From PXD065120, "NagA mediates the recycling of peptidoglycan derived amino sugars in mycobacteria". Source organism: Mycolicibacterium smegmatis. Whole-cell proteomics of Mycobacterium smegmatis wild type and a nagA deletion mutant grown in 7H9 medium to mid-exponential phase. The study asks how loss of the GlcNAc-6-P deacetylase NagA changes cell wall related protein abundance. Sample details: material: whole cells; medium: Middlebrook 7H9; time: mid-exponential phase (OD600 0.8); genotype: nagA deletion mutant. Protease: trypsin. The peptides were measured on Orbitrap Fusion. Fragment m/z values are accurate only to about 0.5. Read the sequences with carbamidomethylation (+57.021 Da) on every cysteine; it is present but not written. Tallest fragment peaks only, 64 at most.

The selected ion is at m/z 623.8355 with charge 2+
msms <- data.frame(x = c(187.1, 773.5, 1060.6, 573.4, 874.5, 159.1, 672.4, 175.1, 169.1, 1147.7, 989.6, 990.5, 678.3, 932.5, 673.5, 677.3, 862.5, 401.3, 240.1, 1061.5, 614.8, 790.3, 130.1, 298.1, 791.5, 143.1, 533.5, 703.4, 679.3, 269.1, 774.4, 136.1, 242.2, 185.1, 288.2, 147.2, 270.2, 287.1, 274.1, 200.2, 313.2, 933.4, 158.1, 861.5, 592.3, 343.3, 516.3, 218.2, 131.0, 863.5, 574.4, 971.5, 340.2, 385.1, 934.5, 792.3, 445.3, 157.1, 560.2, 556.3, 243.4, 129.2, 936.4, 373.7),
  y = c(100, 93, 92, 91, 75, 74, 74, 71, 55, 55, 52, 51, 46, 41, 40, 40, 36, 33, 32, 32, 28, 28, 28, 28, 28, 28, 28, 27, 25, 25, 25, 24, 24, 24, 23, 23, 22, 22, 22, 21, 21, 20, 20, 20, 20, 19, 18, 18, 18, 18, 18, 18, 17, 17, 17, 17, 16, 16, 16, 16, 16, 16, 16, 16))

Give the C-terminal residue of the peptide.
Arginine (R).

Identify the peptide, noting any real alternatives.
VSADTTVGDLLR
Estimated probability: 99%

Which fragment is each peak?
175.1 [y1], 288.2 [y2], 401.3 [y3], 516.3 [y4], 573.4 [y5], 672.4 [y6], 773.5 [y7], 874.5 [y8], 989.6 [y9], 1060.6 [y10], 1147.7 [y11], 187.1 [b2], 157.1 [y1-H2O], 158.1 [y1-NH3], 556.3 [y5-NH3], 971.5 [y9-H2O], 169.1 [b2-H2O], 240.1 [b3-H2O], 159.1 [a2], 614.8 [precursor-H2O++], 574.4 [y5 isotope], 673.5 [y6 isotope], 774.4 [y7 isotope], 1061.5 [y10 isotope]

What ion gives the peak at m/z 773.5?
The ion y7 accounts for m/z 773.5: the last 7 residues (TVGDLLR), charge 1+.

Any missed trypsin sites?
Zero.